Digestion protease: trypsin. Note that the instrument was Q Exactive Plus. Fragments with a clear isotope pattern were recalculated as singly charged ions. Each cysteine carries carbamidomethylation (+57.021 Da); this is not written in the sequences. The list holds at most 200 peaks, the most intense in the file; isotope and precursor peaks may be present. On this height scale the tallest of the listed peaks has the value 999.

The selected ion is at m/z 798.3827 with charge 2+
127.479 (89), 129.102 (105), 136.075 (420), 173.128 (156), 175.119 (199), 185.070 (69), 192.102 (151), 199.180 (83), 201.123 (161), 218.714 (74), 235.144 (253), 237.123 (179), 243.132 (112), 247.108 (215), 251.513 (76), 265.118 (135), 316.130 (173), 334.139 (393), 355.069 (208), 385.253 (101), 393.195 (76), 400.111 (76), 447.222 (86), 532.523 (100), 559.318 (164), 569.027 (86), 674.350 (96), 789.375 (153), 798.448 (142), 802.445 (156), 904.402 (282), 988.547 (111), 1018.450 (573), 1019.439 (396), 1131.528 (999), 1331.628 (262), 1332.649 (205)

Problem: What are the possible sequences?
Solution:
1. YTSILNDDDSSPLR (prob. 0.99)

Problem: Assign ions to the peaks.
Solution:
1131.53  y10
1018.45  y9
136.08  immonium Y
1019.44  b9-18
334.14  b3-18
904.40  y8
1331.63  y12
247.11  b2-18
175.12  y1
237.12  a2
559.32  y5
201.12  internal SI
173.13  internal SI-28
789.38  y7
265.12  b2
385.25  y3
674.35  y6
447.22  b4-18